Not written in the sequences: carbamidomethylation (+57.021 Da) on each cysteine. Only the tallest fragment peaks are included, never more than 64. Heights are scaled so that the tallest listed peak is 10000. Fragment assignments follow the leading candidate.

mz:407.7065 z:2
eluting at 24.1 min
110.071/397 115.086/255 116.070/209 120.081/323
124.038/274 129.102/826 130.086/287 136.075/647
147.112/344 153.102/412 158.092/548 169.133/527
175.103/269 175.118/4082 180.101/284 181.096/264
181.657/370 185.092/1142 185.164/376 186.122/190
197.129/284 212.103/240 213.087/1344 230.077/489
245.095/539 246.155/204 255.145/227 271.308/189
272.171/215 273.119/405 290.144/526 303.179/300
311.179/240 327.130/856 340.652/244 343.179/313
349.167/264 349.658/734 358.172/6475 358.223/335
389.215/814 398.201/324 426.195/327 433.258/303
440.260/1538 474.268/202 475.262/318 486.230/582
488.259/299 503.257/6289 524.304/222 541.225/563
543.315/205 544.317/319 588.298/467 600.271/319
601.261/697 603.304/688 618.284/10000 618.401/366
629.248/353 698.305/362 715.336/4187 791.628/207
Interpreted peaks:
| m/z | ion |
|---|---|
| 175.118 | y1 |
| 290.144 | y2 |
| 389.215 | y3 |
| 503.257 | y4 |
| 618.284 | y5 |
| 715.336 | y6 |
| 358.172 | y6 2+ |
| 197.129 | b2 |
| 426.195 | b4 |
| 158.092 | y1-NH3 |
| 273.119 | y2-NH3 |
| 486.230 | y4-NH3 |
| 600.271 | y5-H2O |
| 601.261 | y5-NH3 |
| 698.305 | y6-NH3 |
| 349.167 | y6-H2O 2+ |
| 349.658 | y6-NH3 2+ |
| 169.133 | a2 |
| 398.201 | a4 |
| 185.092 | internal-PD-CO |
| 213.087 | internal-PD |
| 230.077 | internal-DN |
| 327.130 | internal-PDN |
| 541.225 | internal-PDNVD |
Proposed sequence: VPDNVDR - firm
PTMs: none
Molecular formula: C33H55N11O13
Monoisotopic mass: 813.3981 Da
Matched intensity: 75%
Backbone bonds with an ion: 6 of 6
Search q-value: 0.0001
Taxon: Mycobacterium tuberculosis
Precursor neutral mass: 813.398 Da
Residues whose order the peaks leave open: none

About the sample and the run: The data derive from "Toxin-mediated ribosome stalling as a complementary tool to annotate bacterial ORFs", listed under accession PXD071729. Source species: Mycobacterium tuberculosis H37Rv. The proteins were cleaved with trypsin. These spectra were measured on Orbitrap Eclipse.